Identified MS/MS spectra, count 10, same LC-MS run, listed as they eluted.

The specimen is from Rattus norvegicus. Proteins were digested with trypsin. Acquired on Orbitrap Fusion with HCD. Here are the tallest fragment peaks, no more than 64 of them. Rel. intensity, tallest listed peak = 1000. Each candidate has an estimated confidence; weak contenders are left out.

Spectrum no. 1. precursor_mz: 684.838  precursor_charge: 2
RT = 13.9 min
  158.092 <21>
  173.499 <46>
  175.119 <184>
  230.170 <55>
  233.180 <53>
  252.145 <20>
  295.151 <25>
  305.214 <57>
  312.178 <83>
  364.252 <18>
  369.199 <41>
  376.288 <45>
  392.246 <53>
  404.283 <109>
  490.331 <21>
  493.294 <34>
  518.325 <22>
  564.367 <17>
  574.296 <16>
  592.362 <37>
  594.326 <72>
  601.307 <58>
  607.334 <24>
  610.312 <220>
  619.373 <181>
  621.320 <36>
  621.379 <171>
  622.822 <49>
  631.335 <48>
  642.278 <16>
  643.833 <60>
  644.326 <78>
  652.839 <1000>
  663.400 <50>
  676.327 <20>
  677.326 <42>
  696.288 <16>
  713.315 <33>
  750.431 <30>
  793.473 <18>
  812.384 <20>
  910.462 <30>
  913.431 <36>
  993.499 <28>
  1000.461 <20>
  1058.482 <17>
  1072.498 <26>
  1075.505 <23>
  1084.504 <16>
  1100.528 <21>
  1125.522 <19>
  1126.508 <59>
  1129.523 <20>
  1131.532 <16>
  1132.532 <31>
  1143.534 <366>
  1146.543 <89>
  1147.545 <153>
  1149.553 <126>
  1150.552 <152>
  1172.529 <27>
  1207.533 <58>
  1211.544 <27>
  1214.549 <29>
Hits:
* [+304.2071]-STVASC[+57.0215]M[+15.9949]HR (90%)
Labelled peaks: y1 = 175.119; y2 = 312.178; b1 = 392.246; b2 = 493.294; b3 = 592.362; b4 = 663.400; b5 = 750.431; b6 = 910.462; y1-NH3 = 158.092; y2-NH3 = 295.151; y5-CH4SO = 642.278; y6-CH4SO = 713.315; y7-CH4SO = 812.384; y8-CH4SO = 913.431; b7-CH4SO = 993.499; a1 = 364.252; a3 = 564.367; precursor-CH4SO^2+ = 652.839; precursor-NH3^2+ = 676.327; whole tag = 305.214

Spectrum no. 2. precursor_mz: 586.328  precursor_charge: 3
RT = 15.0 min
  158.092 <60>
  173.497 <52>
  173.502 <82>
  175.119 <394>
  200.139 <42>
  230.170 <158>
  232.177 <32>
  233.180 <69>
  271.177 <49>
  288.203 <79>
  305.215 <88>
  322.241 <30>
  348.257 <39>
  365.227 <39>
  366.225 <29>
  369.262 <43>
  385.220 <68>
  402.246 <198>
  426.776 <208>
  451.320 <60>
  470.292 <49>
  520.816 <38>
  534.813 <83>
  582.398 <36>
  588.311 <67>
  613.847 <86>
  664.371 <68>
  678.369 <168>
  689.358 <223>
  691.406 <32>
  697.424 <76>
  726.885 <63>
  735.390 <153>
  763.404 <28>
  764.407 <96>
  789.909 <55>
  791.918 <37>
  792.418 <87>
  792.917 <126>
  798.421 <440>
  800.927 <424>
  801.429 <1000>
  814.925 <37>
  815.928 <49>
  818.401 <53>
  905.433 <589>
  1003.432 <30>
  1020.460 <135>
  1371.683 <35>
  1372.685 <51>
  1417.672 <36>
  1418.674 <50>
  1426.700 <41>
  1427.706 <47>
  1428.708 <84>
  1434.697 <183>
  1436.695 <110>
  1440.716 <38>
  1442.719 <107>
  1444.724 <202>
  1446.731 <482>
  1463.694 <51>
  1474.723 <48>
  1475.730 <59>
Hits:
* [+304.2071]-K[+304.2071]DSETGENIR (99%)
Labelled peaks: y1 = 175.119; y2 = 288.203; y3 = 402.246; y5 = 588.311; y6 = 689.358; y7 = 818.401; y8 = 905.433; y9 = 1020.460; b1^2+ = 369.262; b2^2+ = 426.776; b3^2+ = 470.292; b4^2+ = 534.813; b6^2+ = 613.847; b7^2+ = 678.369; b8^2+ = 735.390; y1-NH3 = 158.092; y2-NH3 = 271.177; y3-NH3 = 385.220; y9-NH3 = 1003.432; whole tag = 305.215

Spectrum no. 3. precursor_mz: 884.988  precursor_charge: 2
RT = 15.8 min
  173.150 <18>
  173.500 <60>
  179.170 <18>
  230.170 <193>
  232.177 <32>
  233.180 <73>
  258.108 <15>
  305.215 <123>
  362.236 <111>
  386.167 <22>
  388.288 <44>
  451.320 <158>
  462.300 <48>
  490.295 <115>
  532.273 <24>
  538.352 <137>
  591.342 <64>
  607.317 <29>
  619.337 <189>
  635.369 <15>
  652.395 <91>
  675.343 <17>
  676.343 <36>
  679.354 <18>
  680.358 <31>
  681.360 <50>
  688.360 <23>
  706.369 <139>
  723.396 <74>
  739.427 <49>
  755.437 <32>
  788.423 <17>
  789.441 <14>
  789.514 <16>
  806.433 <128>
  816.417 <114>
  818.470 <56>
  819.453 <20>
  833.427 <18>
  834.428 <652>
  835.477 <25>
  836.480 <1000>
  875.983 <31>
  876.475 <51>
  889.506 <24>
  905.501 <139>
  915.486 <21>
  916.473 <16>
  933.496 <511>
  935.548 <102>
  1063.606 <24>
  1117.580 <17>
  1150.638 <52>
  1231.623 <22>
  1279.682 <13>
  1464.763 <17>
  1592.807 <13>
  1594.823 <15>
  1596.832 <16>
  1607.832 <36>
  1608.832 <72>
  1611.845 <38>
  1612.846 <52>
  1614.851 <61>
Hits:
* [+304.2071]-GQESQVPSNSK[+304.2071] (99%)
Labelled peaks: y1 = 451.320; y2 = 538.352; y3 = 652.395; y4 = 739.427; y5 = 836.480; y6 = 935.548; y7 = 1063.606; y8 = 1150.638; y9 = 1279.682; b1 = 362.236; b2 = 490.295; b3 = 619.337; b4 = 706.369; b5 = 834.428; b6 = 933.496; b8 = 1117.580; b9 = 1231.623; y3-NH3 = 635.369; y5-H2O = 818.470; y5-NH3 = 819.453; b4-H2O = 688.360; b5-H2O = 816.417; b6-H2O = 915.486; b6-NH3 = 916.473; a2 = 462.300; a3 = 591.342; a5 = 806.433; a6 = 905.501; precursor-H2O^2+ = 875.983; precursor-NH3^2+ = 876.475; internal-QE = 258.108; internal-PSNS = 386.167; whole tag = 305.215

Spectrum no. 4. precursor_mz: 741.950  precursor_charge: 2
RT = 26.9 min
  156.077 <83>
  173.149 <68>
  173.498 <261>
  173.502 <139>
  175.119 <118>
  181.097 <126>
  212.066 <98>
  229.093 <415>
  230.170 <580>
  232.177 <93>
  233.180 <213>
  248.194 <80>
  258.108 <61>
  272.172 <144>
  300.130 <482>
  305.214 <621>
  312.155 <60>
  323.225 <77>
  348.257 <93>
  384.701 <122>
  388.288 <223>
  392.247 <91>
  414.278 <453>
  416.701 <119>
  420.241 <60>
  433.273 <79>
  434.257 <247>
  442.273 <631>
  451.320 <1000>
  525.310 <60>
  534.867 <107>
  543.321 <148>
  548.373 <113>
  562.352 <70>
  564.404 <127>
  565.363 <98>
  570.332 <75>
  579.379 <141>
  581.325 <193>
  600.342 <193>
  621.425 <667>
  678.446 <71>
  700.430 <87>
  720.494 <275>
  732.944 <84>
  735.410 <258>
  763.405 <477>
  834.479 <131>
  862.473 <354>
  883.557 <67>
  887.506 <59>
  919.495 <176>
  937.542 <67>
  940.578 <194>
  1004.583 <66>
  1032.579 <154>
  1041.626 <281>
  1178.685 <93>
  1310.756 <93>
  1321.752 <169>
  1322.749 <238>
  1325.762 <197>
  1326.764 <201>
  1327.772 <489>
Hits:
* [+304.2071]-HTGYVGLK[+304.2071] (99%)
Labelled peaks: y1 = 451.320; y2 = 564.404; y3 = 621.425; y4 = 720.494; y5 = 883.557; y6 = 940.578; y7 = 1041.626; b1 = 442.273; b2 = 543.321; b3 = 600.342; b4 = 763.405; b5 = 862.473; b6 = 919.495; b7 = 1032.579; b2-H2O = 525.310; a1 = 414.278; a4 = 735.410; a5 = 834.479; a7 = 1004.583; precursor-H2O^2+ = 732.944; whole tag = 305.214

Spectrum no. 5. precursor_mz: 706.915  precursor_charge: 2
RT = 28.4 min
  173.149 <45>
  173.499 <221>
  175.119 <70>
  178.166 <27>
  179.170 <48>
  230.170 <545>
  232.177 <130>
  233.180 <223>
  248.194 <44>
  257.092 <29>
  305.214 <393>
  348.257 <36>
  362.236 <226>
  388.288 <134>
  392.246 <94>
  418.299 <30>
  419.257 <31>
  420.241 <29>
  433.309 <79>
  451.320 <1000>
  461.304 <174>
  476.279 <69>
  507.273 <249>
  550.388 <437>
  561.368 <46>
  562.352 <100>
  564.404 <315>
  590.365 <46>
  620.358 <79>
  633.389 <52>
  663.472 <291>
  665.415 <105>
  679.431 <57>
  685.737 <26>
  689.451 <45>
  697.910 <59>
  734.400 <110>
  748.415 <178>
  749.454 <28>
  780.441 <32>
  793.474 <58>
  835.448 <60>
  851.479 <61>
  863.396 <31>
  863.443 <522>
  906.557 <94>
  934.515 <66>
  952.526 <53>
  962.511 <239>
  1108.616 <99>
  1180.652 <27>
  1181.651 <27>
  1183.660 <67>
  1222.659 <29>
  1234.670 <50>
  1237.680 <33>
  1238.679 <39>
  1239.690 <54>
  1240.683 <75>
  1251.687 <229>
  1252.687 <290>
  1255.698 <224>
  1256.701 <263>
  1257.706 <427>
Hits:
* [+304.2071]-SDLNEVK[+304.2071] (98%)
Labelled peaks: y1 = 451.320; y2 = 550.388; y3 = 679.431; y4 = 793.474; y5 = 906.557; b1 = 392.246; b2 = 507.273; b3 = 620.358; b4 = 734.400; b5 = 863.443; b6 = 962.511; y1-H2O = 433.309; a5 = 835.448; a6 = 934.515; precursor-H2O^2+ = 697.910; whole tag = 305.214

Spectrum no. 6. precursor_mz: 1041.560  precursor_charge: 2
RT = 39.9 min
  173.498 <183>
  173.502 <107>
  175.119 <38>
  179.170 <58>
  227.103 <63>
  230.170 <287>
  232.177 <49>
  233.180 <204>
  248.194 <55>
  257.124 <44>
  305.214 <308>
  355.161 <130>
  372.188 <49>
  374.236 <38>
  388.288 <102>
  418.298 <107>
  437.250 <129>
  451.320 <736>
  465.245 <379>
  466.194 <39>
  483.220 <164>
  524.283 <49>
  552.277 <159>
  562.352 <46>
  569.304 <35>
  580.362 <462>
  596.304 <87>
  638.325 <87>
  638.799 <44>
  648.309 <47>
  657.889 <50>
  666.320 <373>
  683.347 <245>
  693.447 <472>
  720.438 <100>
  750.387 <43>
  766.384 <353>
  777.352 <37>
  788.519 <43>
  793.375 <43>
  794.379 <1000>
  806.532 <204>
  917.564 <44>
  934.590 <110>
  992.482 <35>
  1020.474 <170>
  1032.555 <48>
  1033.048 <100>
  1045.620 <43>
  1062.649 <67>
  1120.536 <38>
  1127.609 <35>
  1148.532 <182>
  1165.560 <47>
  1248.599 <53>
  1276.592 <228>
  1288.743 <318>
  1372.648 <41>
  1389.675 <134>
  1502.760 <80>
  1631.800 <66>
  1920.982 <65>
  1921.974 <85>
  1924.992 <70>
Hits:
* [+304.2071]-C[+57.0215]SNQPEQQILEK[+304.2071] (99%)
Labelled peaks: y1 = 451.320; y2 = 580.362; y3 = 693.447; y4 = 806.532; y5 = 934.590; y6 = 1062.649; y8 = 1288.743; b1 = 465.245; b2 = 552.277; b3 = 666.320; b4 = 794.379; b6 = 1020.474; b7 = 1148.532; b8 = 1276.592; b9 = 1389.675; b10 = 1502.760; b11 = 1631.800; y2-H2O = 562.352; y4-H2O = 788.519; y5-NH3 = 917.564; y6-NH3 = 1045.620; b3-H2O = 648.309; b4-NH3 = 777.352; b9-NH3 = 1372.648; a1 = 437.250; a2 = 524.283; a3 = 638.325; a4 = 766.384; a6 = 992.482; a7 = 1120.536; a8 = 1248.599; precursor-H2O^2+ = 1032.555; precursor-NH3^2+ = 1033.048; internal-PE = 227.103; internal-QQ = 257.124; internal-QPE = 355.161; internal-QPEQ = 483.220; internal-PEQQI = 596.304; whole tag = 305.214

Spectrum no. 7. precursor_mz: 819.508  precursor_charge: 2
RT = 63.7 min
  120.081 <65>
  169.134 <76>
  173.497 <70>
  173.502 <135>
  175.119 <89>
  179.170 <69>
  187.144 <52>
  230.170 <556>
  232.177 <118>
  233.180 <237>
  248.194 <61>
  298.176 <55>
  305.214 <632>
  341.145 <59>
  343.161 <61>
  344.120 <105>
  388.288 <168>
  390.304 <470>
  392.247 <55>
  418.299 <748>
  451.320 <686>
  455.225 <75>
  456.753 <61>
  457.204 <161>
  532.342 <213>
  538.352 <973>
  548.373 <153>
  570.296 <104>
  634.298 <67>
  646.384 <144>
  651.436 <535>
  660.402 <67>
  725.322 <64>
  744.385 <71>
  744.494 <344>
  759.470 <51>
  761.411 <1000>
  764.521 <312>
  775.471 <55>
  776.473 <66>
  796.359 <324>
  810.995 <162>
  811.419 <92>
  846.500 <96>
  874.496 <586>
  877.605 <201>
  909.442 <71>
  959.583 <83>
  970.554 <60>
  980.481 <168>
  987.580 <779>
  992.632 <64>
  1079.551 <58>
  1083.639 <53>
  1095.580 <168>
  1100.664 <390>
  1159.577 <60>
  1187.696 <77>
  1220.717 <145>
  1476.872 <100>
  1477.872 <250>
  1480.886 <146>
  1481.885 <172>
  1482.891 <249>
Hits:
* [+304.2071]-INNDLLISK[+304.2071] (99%)
Labelled peaks: y1 = 451.320; y2 = 538.352; y3 = 651.436; y4 = 764.521; y5 = 877.605; y6 = 992.632; y8 = 1220.717; b1 = 418.299; b2 = 532.342; b3 = 646.384; b4 = 761.411; b5 = 874.496; b6 = 987.580; b7 = 1100.664; b8 = 1187.696; b4-NH3 = 744.385; b6-NH3 = 970.554; b7-NH3 = 1083.639; a1 = 390.304; a5 = 846.500; a6 = 959.583; precursor-NH3^2+ = 810.995; internal-NDL = 343.161; internal-NND = 344.120; internal-NNDL = 457.204; whole tag = 305.214

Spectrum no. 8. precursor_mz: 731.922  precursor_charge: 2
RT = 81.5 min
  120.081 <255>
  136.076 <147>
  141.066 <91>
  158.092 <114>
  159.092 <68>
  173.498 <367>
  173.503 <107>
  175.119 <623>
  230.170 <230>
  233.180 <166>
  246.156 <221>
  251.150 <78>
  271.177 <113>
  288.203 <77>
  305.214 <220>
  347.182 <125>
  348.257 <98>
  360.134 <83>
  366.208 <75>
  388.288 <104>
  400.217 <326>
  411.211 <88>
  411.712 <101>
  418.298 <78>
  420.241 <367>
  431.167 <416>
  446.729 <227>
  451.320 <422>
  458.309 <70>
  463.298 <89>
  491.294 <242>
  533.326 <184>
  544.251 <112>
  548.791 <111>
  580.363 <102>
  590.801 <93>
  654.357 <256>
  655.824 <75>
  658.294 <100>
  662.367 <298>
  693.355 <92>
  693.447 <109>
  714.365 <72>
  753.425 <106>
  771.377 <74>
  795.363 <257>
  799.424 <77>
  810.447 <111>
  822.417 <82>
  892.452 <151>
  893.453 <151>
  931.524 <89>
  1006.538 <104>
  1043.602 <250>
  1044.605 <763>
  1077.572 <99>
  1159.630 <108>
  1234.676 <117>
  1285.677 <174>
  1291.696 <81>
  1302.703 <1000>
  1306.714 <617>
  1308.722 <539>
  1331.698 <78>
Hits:
* [+304.2071]-DLC[+57.0215]QALAVLR (99%)
Labelled peaks: y1 = 175.119; y2 = 288.203; y4 = 458.309; y9 = 1043.602; b1 = 420.241; b2 = 533.326; b3 = 693.355; b5 = 892.452; y1-NH3 = 158.092; y2-NH3 = 271.177; whole tag = 305.214; b5 13C = 893.453

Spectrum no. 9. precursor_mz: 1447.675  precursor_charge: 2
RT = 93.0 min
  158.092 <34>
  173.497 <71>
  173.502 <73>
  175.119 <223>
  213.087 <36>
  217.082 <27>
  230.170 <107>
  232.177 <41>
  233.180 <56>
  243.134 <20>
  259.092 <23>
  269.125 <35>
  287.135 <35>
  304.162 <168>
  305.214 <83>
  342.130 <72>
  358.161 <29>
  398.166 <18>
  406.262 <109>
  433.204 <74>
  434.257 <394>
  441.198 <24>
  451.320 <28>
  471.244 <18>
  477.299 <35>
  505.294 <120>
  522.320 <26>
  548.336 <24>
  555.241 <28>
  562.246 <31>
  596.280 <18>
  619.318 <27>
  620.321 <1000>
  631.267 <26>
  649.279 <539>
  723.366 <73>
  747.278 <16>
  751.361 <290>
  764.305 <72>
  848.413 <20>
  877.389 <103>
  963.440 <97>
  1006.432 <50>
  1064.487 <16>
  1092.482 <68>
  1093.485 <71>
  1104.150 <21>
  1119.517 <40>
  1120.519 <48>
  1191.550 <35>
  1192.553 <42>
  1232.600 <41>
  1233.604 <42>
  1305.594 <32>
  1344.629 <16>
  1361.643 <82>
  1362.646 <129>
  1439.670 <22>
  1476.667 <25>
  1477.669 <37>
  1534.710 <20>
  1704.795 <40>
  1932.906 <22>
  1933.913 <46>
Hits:
* [+304.2071]-EADMPDEVNIDELLELDSEEER (99%)
Labelled peaks: y1 = 175.119; y2 = 304.162; y3 = 433.204; y4 = 562.246; y5 = 649.279; y6 = 764.305; y7 = 877.389; y8 = 1006.432; y9 = 1119.517; y10 = 1232.600; y11 = 1361.643; y12 = 1476.667; b1 = 434.257; b2 = 505.294; b3 = 620.321; b4 = 751.361; b5 = 848.413; b6 = 963.440; b7 = 1092.482; b8 = 1191.550; b9 = 1305.594; y1-NH3 = 158.092; y2-NH3 = 287.135; y5-H2O = 631.267; y6-NH3 = 747.278; a1 = 406.262; a2 = 477.299; a4 = 723.366; a7 = 1064.487; internal-PD = 213.087; internal-SE = 217.082; internal-EL = 243.134; internal-EE = 259.092; internal-PDE = 342.130; internal-IDE = 358.161; internal-PDEV = 441.198; internal-IDEL = 471.244; internal-PDEVN = 555.241; whole tag = 305.214; b7 13C = 1093.485; y9 13C = 1120.519; b8 13C = 1192.553; y10 13C = 1233.604; y11 13C = 1362.646; y12 13C = 1477.669

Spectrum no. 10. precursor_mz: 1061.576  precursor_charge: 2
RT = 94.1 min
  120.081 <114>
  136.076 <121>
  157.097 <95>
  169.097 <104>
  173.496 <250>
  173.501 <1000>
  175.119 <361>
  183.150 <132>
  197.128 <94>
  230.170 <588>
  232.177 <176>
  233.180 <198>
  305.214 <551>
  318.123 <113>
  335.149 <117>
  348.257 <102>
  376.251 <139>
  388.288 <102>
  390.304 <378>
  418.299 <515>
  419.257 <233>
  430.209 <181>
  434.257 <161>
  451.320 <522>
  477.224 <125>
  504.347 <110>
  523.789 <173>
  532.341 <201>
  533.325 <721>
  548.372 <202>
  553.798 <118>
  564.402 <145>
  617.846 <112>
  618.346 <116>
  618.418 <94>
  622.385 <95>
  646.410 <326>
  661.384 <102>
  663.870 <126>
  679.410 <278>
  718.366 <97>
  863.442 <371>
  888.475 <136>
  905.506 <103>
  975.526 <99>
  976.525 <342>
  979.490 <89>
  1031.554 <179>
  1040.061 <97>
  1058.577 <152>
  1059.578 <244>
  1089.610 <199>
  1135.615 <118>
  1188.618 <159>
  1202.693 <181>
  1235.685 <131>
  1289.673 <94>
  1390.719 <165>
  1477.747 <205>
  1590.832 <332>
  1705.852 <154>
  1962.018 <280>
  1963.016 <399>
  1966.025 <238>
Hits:
* [+304.2071]-LDLSTTEAVVAGIAAAC[+57.0215]R (99%)
Labelled peaks: y1 = 175.119; y2 = 335.149; y4 = 477.224; y7 = 718.366; y9 = 888.475; y11 = 1058.577; b1 = 418.299; b2 = 533.325; b3 = 646.410; b8 = 1135.615; y2-NH3 = 318.123; a1 = 390.304; a3 = 618.418; whole tag = 305.214